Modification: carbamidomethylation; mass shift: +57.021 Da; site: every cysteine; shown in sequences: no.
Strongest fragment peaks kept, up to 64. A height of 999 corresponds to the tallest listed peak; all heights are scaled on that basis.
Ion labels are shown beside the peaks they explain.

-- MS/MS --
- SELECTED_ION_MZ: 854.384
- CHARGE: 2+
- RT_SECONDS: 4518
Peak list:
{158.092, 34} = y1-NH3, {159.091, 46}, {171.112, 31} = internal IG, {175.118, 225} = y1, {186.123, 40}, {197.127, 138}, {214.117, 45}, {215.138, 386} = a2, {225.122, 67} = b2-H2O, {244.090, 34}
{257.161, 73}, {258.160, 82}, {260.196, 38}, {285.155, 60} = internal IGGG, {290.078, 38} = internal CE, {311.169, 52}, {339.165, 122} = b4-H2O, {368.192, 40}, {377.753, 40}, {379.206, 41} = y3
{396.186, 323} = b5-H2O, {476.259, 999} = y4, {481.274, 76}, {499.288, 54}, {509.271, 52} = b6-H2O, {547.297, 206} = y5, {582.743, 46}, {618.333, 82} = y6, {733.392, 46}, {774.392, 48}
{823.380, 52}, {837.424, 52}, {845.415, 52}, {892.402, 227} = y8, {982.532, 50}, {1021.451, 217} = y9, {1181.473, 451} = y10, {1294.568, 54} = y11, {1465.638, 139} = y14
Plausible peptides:
* EIGGGICECNAAPGFR, 99%
Formula: C70H110N22O24S2
Monoisotopic mass: 1706.7505 Da
Bond coverage: 10 of 15
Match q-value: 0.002
Measured neutral mass: 1706.753 Da

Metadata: For digestion, trypsin was used. The data come from Q Exactive.